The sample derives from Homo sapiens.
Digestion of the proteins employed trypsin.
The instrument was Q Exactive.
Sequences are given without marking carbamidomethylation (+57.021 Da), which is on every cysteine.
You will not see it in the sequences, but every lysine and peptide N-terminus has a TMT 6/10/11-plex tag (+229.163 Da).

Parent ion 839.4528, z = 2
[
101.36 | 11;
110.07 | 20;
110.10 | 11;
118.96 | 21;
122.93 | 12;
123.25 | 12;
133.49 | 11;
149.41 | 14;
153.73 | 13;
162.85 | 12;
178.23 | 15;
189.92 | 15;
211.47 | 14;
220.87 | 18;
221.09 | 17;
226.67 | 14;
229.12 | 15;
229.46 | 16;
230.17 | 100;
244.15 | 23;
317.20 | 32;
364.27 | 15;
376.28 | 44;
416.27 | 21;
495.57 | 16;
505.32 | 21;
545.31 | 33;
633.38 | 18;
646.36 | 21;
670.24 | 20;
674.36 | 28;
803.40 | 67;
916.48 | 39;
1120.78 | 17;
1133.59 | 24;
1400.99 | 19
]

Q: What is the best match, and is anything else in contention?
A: SVEEEIEQEK (confidence 99%)

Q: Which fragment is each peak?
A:
mz,ion
230.17,intact tag
317.20,b1
376.28,y1
416.27,b2
505.32,y2
545.31,b3
633.38,y3
646.36,a4
674.36,b4
803.40,b5
916.48,b6
1133.59,y7

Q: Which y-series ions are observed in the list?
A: y1, y2, y3 and y7.

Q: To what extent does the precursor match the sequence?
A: With a calculated m/z of 839.4510, the error comes to +2.1 ppm.

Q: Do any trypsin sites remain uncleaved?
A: No missed cleavages.